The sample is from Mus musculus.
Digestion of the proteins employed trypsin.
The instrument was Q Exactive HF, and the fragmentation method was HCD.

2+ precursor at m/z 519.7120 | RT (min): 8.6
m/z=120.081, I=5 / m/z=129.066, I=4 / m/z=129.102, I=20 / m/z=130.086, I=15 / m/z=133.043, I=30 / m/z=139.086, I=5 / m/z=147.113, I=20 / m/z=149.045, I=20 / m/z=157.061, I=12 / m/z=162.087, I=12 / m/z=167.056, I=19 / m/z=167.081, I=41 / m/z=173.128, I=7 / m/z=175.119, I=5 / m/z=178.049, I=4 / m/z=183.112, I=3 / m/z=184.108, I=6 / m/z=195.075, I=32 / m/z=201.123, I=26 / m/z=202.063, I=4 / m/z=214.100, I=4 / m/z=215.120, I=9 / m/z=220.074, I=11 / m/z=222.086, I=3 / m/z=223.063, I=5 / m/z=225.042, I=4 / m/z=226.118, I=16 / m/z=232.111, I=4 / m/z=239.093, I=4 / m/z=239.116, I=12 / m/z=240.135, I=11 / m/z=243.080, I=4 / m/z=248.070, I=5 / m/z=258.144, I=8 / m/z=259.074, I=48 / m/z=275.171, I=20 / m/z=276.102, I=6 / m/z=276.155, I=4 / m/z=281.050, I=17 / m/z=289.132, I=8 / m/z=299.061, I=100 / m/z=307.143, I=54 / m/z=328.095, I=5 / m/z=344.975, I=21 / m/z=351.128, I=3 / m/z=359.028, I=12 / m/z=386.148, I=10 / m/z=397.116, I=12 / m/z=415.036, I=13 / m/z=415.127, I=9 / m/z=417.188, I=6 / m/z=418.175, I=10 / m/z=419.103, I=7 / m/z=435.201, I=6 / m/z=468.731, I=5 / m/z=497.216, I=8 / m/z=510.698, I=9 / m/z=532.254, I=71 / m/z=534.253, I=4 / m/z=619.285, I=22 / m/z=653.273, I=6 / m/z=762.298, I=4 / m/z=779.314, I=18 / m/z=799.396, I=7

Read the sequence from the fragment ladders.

The precursor is at m/z 519.7120, its charge is 2+, and its neutral mass is 1037.409 Da.

y ions in order from the C-terminus, measured from water plus a proton (19.018):
y1 147.113: +128.095 = K
y2 307.143: +160.030 = C(+57.02)
y3 435.201: +128.058 = Q
y4 532.254: +97.053 = P
y5 619.285: +87.031 = S
y6 779.314: +160.029 = C(+57.02)
From the last y ion up to MH+: 259.10 = possibly C(+57.02) + V, or M + Q

Result: [gap 259.10]C(+57.02)SPQC(+57.02)K, incomplete where a mass is shown.

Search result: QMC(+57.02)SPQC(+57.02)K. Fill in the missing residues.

259.10 = QM (calculated 259.099)
Peptide mass: 1037.409 Da (calculated).

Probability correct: 99%
Identified fragments: 532.254 is y4, 307.143 is y2, 133.043 is imm C(cam), 619.285 is y5, 147.113 is y1, 129.102 is y1-H2O, 779.314 is y6, 130.086 is y1-NH3, 386.148 is internal PQC(+57.02), 418.175 is y3-NH3, 289.132 is y2-H2O, 417.188 is y3-H2O, 435.201 is y3, 232.111 is a2, 243.080 is b2-NH3